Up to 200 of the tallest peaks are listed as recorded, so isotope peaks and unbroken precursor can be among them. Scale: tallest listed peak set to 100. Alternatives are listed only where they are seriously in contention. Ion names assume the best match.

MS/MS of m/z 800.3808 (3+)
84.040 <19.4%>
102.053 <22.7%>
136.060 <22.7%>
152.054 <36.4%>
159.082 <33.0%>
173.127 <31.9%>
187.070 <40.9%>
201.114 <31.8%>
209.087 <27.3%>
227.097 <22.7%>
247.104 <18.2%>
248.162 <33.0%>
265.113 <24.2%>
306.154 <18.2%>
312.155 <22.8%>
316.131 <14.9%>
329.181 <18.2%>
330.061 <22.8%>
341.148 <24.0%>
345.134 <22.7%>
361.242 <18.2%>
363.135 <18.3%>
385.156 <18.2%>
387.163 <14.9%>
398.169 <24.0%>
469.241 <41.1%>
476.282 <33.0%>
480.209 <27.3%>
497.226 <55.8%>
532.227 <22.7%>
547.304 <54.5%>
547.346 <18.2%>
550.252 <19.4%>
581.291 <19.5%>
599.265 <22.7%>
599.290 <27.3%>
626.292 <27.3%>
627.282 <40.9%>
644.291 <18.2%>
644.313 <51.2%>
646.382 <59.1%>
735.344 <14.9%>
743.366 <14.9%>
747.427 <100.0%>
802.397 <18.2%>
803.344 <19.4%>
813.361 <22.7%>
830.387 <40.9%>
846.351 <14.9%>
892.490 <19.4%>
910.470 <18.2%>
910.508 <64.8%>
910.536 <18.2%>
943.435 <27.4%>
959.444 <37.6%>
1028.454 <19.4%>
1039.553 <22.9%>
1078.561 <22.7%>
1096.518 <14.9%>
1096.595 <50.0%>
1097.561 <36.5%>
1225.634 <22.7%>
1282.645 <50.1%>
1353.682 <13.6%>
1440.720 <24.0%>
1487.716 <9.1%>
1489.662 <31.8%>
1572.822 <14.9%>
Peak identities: 248.162 (y2+), 341.148 (b3+), 361.242 (y3+), 398.169 (b4+), 469.241 (a5+), 476.282 (y4+), 480.209 (b5-NH3+), 497.226 (b5+), 547.304 (y5+), 626.292 (b6-H2O+), 627.282 (b6-NH3+), 644.313 (b6+), 646.382 (y6+), 747.427 (y7+), 802.397 (a7+), 813.361 (b7-NH3+), 830.387 (b7+), 892.490 (y8-H2O+), 910.470 (y8+), 943.435 (y17-NH3++), 959.444 (b8+), 1028.454 (b9-H2O+), 1039.553 (y9+), 1078.561 (y10-H2O+), 1282.645 (y12+), 1353.682 (y13+), 1440.720 (y14+)
Sequence: PENGVFWESAGEGEYTVADITK 0.99
Modified residues: none; Calculated monoisotopic mass: 2398.0965 Da; Error: +10.0 ppm; Share of listed intensity explained: 49%; Backbone bonds with an ion: 16 of 21; Observed mass: 2398.121 Da

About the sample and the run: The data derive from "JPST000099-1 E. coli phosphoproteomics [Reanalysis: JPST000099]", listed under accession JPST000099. Taxonomy: Escherichia coli. Sample conditions: extract: phosphopeptide enrichment. Protein digestion was performed with trypsin. Analysis was carried out on TripleTOF 5600.